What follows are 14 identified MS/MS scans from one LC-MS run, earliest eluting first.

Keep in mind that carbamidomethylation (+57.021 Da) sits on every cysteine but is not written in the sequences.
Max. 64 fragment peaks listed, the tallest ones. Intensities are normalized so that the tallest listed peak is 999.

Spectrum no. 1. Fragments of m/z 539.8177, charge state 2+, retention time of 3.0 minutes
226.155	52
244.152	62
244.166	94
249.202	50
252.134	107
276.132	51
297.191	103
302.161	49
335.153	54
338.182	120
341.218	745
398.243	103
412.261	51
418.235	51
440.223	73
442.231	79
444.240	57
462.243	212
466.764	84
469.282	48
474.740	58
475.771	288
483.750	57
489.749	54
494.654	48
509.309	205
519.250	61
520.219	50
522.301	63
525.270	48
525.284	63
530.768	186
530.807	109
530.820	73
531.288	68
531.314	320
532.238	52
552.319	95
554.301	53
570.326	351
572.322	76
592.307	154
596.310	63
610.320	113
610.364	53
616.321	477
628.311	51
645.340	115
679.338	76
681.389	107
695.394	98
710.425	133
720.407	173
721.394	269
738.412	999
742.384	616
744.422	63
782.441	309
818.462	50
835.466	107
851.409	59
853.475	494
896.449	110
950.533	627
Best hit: KPATATPAPPK - almost certain
Theoretical neutral mass: 1077.6182 Da; Precursor error: +2.4 ppm
Fragment ions: y2 (244.166), y3 (341.218), y4 (412.261), y5 (509.309), y6 (610.364), y7 (681.389), y8 (782.441), y9 (853.475), y10 (950.533), y10^2+ (475.771), b2 (226.155), b3 (297.191), b4 (398.243), b5 (469.282), b6 (570.326), b8 (738.412), b9 (835.466), b9^2+ (418.235), b10^2+ (466.764), b6-18 (552.319), b8-18 (720.407), b8-17 (721.394), a8 (710.425), precursor-18^2+ (530.807), PATAT internal (442.231)

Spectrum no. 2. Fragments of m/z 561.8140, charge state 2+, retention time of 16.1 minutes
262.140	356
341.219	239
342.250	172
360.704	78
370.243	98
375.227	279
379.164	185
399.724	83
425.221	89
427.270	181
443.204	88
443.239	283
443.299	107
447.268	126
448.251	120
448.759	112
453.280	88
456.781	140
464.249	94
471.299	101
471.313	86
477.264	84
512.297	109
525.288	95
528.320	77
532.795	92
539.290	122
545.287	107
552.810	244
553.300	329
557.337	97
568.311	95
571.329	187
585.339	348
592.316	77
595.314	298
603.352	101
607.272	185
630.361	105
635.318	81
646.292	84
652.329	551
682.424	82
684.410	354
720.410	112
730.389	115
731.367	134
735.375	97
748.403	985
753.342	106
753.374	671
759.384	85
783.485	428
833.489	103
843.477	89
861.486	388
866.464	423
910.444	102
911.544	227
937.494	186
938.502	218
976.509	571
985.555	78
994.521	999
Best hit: KGALTGGYIDK - almost certain
Theoretical neutral mass: 1121.6081 Da; Precursor error: +4.8 ppm
Fragment ions: y2 (262.140), y3 (375.227), y5 (595.314), y6 (652.329), y7 (753.374), y8 (866.464), y9 (937.494), y10 (994.521), b4 (370.243), b5 (471.299), b6 (528.320), b7 (585.339), b8 (748.403), b9 (861.486), b10 (976.509), y7-18 (735.375), y8-17^2+ (425.221), b5-18 (453.280), b7-17 (568.311), b8-18 (730.389), b8-17 (731.367), b9-18 (843.477), a4 (342.250), a5 (443.299), a8 (720.410), a9 (833.489), precursor-18^2+ (552.810), precursor-17^2+ (553.300), TGGY internal (379.164), y9 M+1 (938.502)

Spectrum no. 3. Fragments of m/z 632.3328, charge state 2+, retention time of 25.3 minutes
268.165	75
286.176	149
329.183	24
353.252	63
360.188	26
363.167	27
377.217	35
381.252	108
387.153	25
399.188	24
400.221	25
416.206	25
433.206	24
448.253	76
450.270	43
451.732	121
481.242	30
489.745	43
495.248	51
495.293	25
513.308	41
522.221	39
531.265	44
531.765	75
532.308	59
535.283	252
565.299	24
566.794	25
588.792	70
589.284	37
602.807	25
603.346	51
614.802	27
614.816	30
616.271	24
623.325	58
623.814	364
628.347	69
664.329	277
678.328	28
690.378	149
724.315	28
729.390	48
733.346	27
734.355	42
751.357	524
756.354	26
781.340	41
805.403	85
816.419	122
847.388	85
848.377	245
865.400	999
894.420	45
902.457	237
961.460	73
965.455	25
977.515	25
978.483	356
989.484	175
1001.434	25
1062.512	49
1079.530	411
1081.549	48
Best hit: ALTLNSDTATTR - almost certain
Theoretical neutral mass: 1262.6466 Da; Precursor error: +3.5 ppm
Fragment ions: y3 (377.217), y4 (448.253), y6 (664.329), y7 (751.357), y8 (865.400), y8^2+ (433.206), y9 (978.483), y9^2+ (489.745), y10 (1079.530), b3 (286.176), b5 (513.308), b8 (816.419), y3-17 (360.188), y7-18 (733.346), y8-18 (847.388), y8-17 (848.377), y9-17 (961.460), y9-17^2+ (481.242), y10-17 (1062.512), y10-18^2+ (531.265), y10-17^2+ (531.765), b3-18 (268.165), b4-18 (381.252), b5-18 (495.293), precursor-18^2+ (623.325), precursor-17^2+ (623.814), TLN internal (329.183)

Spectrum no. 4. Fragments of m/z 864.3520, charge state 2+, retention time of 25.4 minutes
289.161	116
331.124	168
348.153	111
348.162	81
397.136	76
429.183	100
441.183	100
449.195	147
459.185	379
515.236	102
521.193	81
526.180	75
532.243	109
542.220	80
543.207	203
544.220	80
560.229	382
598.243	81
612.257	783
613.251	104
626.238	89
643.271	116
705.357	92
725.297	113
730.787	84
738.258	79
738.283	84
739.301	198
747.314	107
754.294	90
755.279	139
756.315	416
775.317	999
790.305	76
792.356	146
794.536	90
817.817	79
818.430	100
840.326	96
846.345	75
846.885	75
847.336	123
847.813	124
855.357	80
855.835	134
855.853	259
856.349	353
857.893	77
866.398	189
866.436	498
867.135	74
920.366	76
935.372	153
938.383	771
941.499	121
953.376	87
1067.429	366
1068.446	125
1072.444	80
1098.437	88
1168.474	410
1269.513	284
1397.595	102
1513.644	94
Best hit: SENQTTEYYYCNR - almost certain
Theoretical neutral mass: 1726.6893 Da; Precursor error: +0.1 ppm
Fragment ions: y2 (289.161), y3 (449.195), y4 (612.257), y5 (775.317), y6 (938.383), y7 (1067.429), y8 (1168.474), y9 (1269.513), y10 (1397.595), y11^2+ (756.315), b3 (331.124), b4 (459.185), b5 (560.229), b8 (953.376), y11-18^2+ (747.314), b5-18 (542.220), b5-17 (543.207), b6-18 (643.271), b8-18 (935.372), b9-18 (1098.437), precursor-18^2+ (855.357), precursor-17^2+ (855.835)

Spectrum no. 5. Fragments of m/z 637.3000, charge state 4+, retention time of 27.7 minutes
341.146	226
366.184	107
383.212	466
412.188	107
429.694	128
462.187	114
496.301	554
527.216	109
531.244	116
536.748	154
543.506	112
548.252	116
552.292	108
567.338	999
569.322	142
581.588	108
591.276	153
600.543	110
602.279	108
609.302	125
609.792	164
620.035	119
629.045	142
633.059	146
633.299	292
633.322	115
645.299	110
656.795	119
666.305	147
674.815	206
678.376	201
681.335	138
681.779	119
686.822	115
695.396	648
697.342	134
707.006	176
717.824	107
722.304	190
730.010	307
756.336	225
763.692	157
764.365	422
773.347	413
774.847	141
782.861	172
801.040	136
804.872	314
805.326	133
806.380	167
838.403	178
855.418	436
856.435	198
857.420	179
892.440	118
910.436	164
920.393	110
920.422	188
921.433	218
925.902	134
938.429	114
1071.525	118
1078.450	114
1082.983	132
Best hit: EQTADKQHPYMFSQCQAIHAR - almost certain
Theoretical neutral mass: 2545.1591 Da; Precursor error: +4.6 ppm
Fragment ions: y3 (383.212), y4 (496.301), y5 (567.338), y6 (695.396), y7 (855.418), y10^2+ (609.302), y11^2+ (674.815), y12^2+ (756.336), y13^2+ (804.872), y18^3+ (730.010), y19^3+ (763.692), y20^3+ (806.380), b8 (938.429), y3-17 (366.184), y6-17 (678.376), y7-17 (838.403), y11-17^2+ (666.305), b3-18 (341.146), b4-18 (412.188), b5-18 (527.216), b8-18 (920.422), b10-17^2+ (591.276), b11-17^2+ (656.795), b13-18^2+ (773.347), a8 (910.436), b8-18 M+1 (921.433)

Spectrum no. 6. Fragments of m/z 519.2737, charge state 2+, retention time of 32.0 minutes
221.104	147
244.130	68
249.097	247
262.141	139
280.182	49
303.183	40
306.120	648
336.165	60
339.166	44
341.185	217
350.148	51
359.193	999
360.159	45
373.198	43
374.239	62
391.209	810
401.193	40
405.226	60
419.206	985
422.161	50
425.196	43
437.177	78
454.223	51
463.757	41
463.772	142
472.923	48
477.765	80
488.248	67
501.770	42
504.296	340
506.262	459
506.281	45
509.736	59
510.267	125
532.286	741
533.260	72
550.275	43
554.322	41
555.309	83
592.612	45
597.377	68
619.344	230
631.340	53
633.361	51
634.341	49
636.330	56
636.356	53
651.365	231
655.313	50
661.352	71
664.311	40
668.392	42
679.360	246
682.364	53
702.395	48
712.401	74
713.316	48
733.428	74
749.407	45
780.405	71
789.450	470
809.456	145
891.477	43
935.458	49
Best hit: [Gln->pyro-Glu]-QHGLLFPDK - almost certain
Theoretical neutral mass: 1036.5342 Da; Precursor error: -1.3 ppm
Fragment ions: y2 (262.141), y3 (359.193), y4 (506.262), y5 (619.344), y7 (789.450), y8^2+ (463.757), b2 (249.097), b3 (306.120), b4 (419.206), b5 (532.286), b6 (679.360), y2-18 (244.130), y3-18 (341.185), y4-18 (488.248), b4-18 (401.193), b6-18 (661.352), a2 (221.104), a4 (391.209), a5 (504.296), a6 (651.365), precursor-18^2+ (510.267), FPD internal (360.159)

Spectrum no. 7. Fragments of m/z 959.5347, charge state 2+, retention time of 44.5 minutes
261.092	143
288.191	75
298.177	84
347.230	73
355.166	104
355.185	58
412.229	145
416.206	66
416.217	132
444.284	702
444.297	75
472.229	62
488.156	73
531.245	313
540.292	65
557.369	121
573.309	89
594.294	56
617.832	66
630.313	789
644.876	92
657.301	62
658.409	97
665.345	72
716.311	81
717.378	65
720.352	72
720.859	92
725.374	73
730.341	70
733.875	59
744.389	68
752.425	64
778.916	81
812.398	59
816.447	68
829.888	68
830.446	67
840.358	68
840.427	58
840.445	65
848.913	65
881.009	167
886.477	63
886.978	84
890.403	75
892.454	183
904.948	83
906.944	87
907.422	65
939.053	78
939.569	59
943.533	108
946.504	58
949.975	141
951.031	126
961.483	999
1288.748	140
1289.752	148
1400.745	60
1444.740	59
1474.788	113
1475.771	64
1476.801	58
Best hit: SAKEDVPIKEYTIPLSK - almost certain
Theoretical neutral mass: 1917.0459 Da; Precursor error: +4.7 ppm
Fragment ions: y3 (347.230), y4 (444.284), y5 (557.369), y6 (658.409), y11 (1288.748), y11^2+ (644.876), y14^2+ (816.447), b4 (416.217), b5 (531.245), b6 (630.313), b8 (840.445), b13 (1474.788), b16^2+ (886.477), b10-18^2+ (540.292), precursor-17^2+ (951.031), PLS internal (298.177), b16^2+ M+1 (886.978), y11 M+1 (1289.752)

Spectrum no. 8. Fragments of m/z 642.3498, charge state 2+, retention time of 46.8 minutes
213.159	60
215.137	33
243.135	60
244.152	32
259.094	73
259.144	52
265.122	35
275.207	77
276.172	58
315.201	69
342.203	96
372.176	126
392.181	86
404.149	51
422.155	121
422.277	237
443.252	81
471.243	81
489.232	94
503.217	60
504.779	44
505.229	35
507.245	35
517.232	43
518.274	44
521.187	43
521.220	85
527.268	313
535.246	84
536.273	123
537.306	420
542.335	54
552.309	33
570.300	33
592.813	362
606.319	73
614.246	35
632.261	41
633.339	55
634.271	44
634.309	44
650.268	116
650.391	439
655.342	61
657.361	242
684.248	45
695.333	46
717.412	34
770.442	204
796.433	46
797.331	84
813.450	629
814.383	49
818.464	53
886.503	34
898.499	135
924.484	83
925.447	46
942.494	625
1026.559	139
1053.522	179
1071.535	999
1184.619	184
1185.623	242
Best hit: VLEEYIDFKK - almost certain
Theoretical neutral mass: 1282.6809 Da; Precursor error: +3.2 ppm
Fragment ions: y2 (275.207), y3 (422.277), y4 (537.306), y5 (650.391), y6 (813.450), y7 (942.494), y8 (1071.535), y8^2+ (536.273), y9 (1184.619), y9^2+ (592.813), b2 (213.159), b3 (342.203), b4 (471.243), b5 (634.309), y6-17 (796.433), y7-18 (924.484), y8-18 (1053.522), y8-18^2+ (527.268), a4 (443.252), precursor-18^2+ (633.339), LE-28 internal (215.137), LE internal (243.135), EE internal (259.094), FK internal (276.172), LEE internal (372.176), YID internal (392.181), EEY internal (422.155), y9 M+1 (1185.623)

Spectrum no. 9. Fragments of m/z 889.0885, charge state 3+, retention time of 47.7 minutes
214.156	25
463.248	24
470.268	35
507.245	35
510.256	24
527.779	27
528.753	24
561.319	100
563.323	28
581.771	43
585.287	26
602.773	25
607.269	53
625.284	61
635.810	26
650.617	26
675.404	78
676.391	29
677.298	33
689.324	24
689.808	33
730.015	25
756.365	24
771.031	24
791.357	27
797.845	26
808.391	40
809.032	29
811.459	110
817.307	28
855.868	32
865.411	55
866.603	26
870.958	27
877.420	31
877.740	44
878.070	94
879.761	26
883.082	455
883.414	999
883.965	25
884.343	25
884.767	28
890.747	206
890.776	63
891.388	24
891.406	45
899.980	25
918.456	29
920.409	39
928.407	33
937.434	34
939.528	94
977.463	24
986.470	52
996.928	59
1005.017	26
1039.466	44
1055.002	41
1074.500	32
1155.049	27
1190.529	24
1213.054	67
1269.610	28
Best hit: QLDSNHLEHSSFTDDQHLCIIR - highly likely
Theoretical neutral mass: 2664.2351 Da; Precursor error: +3.2 ppm
Fragment ions: y4 (561.319), y6 (811.459), y7 (939.528), y7^2+ (470.268), y8^2+ (527.779), y9^2+ (585.287), y10^2+ (635.810), y19^2+ (1155.049), b7 (808.391), b8 (937.434), b9 (1074.500), y16-17^2+ (977.463), b6-18 (677.298), b7-17 (791.357), b8-17 (920.409), b9-18^2+ (528.753), b12-18^2+ (689.324), b12-17^2+ (689.808), b14-17^2+ (797.845), a2 (214.156), precursor-18^3+ (883.082), precursor-17^3+ (883.414)

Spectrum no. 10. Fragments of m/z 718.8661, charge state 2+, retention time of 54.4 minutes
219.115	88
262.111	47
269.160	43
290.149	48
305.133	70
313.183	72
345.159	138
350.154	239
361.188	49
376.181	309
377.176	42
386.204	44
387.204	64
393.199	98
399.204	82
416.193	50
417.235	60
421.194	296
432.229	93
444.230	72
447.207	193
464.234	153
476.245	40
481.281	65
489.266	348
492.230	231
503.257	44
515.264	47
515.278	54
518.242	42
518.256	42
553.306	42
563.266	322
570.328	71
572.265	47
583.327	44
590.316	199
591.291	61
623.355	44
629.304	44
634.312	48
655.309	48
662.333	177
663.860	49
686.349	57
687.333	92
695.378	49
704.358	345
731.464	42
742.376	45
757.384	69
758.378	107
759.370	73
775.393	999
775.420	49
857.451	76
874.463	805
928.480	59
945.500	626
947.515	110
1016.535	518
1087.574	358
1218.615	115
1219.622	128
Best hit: AFMAAAVANTIGDGK - almost certain
Theoretical neutral mass: 1435.7129 Da; Precursor error: +3.3 ppm
Fragment ions: y4 (376.181), y5 (489.266), y6 (590.316), y7 (704.358), y8 (775.393), y9 (874.463), y10 (945.500), y11 (1016.535), y12 (1087.574), y13 (1218.615), b2 (219.115), b3 (350.154), b4 (421.194), b5 (492.230), b6 (563.266), b7 (662.333), y7-18 (686.349), y7-17 (687.333), y8-18 (757.384), y8-17 (758.378), y10-17 (928.480), a4 (393.199), a5 (464.234), MAAA internal (345.159), VANT internal (386.204), y13 M+1 (1219.622)

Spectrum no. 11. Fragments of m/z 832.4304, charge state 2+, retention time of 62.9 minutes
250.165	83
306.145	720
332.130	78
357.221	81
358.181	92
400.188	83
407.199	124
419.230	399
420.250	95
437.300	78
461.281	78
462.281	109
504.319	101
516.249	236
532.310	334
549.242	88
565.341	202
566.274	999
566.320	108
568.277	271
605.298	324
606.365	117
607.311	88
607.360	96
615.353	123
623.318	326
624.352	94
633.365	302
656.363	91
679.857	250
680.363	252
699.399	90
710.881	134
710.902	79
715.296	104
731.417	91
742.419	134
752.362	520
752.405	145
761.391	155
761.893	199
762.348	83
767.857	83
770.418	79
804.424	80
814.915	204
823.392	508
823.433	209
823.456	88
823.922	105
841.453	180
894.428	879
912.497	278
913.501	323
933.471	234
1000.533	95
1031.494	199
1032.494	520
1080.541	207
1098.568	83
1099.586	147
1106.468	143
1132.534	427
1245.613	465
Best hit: AAYLLTHAAWPYMR - almost certain
Theoretical neutral mass: 1662.8341 Da; Precursor error: +7.3 ppm
Fragment ions: y4 (566.274), y5 (752.362), y6 (823.392), y7 (894.428), y8 (1031.494), y8^2+ (516.249), y9 (1132.534), y10 (1245.613), y10^2+ (623.318), y12^2+ (761.391), b3 (306.145), b4 (419.230), b5 (532.310), b6 (633.365), b7 (770.418), b8 (841.453), b9 (912.497), b10 (1098.568), b12^2+ (679.857), y4-17 (549.242), b6-18 (615.353), b7-18 (752.405), b8-18 (823.456), a5 (504.319), precursor-18^2+ (823.433), precursor-17^2+ (823.922), b12^2+ M+1 (680.363), y12^2+ M+1 (761.893), b9 M+1 (913.501)

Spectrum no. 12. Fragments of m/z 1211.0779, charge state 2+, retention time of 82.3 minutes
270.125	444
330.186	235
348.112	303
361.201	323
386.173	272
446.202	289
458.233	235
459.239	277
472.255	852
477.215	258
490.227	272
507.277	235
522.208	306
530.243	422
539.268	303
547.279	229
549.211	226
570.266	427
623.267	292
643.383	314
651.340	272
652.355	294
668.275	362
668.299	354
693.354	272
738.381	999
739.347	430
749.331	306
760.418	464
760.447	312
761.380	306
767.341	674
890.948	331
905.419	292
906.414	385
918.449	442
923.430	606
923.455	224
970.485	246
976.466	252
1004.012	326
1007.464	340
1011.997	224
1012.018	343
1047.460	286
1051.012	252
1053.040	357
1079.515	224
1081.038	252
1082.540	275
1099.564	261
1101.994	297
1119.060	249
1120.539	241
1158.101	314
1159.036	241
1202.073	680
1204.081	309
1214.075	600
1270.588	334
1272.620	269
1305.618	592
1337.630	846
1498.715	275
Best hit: TYGCSVVGVDLSTNMVSIAYER - highly likely
Theoretical neutral mass: 2420.1352 Da; Precursor error: +2.5 ppm
Fragment ions: y5 (651.340), y6 (738.381), y9 (1082.540), y11 (1270.588), y13 (1498.715), y18^2+ (970.485), b6 (668.275), b7 (767.341), b9 (923.430), y17-17^2+ (918.449), b7-18 (749.331), b9-18 (905.419), a7 (739.347), precursor-18^2+ (1202.073)

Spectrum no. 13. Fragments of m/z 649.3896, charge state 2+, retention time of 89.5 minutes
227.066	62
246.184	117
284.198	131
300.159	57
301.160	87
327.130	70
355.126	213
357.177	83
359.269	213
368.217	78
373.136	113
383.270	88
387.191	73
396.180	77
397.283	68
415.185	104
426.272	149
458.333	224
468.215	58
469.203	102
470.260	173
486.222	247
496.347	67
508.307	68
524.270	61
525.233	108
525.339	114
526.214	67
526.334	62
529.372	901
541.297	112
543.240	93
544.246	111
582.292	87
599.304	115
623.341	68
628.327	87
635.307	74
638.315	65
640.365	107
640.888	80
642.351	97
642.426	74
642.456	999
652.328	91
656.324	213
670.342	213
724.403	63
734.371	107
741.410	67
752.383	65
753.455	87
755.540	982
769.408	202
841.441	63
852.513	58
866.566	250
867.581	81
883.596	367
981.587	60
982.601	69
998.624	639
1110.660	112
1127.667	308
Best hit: GLEDQLLAVIVK - almost certain
Theoretical neutral mass: 1296.7653 Da; Precursor error: -0.5 ppm
Fragment ions: y2 (246.184), y3 (359.269), y4 (458.333), y5 (529.372), y6 (642.456), y7 (755.540), y8 (883.596), y9 (998.624), y10 (1127.667), b3 (300.159), b4 (415.185), b5 (543.240), b6 (656.324), b7 (769.408), y8-17 (866.566), y9-17 (981.587), b5-18 (525.233), b5-17 (526.214), b6-18 (638.315), b7-17 (752.383), a6 (628.327), a7 (741.410), LAV internal (284.198), EDQ-18 internal (355.126), DQL internal (357.177), EDQ internal (373.136), LLAV internal (397.283), QLLA internal (426.272), DQLL internal (470.260), LEDQ internal (486.222)

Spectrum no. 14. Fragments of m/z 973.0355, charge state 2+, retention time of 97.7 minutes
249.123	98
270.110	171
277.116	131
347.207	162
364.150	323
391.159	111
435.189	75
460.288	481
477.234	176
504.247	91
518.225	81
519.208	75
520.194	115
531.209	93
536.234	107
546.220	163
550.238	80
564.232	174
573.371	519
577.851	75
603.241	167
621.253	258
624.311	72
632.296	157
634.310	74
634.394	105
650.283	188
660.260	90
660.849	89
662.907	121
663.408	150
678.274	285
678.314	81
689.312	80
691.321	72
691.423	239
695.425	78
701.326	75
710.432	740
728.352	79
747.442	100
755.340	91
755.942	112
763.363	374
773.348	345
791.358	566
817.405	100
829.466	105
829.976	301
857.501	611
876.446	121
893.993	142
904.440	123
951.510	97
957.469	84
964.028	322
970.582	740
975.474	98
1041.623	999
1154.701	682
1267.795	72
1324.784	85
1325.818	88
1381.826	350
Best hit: GTEFEGGIIALFHLLATR - almost certain
Theoretical neutral mass: 1944.0469 Da; Precursor error: +4.9 ppm
Fragment ions: y3 (347.207), y4 (460.288), y5 (573.371), y6 (710.432), y7 (857.501), y8 (970.582), y9 (1041.623), y10 (1154.701), y10^2+ (577.851), y11 (1267.795), y11^2+ (634.394), y12^2+ (662.907), y13 (1381.826), y13^2+ (691.423), y14^2+ (755.942), y15^2+ (829.466), y16^2+ (893.993), b4 (435.189), b5 (564.232), b6 (621.253), b7 (678.274), b8 (791.358), b9 (904.440), b10 (975.474), y14-17^2+ (747.442), b3-18 (270.110), b5-18 (546.220), b6-18 (603.241), b7-18 (660.260), b8-18 (773.348), b10-18 (957.469), a5 (536.234), a7 (650.283), a8 (763.363), a9 (876.446), precursor-18^2+ (964.028), FEGG internal (391.159), y12^2+ M+1 (663.408)

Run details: Derived from Adineta vaga. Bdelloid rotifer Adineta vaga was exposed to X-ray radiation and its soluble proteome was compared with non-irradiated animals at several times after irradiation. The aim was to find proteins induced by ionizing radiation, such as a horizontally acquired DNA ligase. Sample conditions: material: whole animal soluble protein extract. Protein digestion was performed with trypsin. The measurements were made on timsTOF Pro.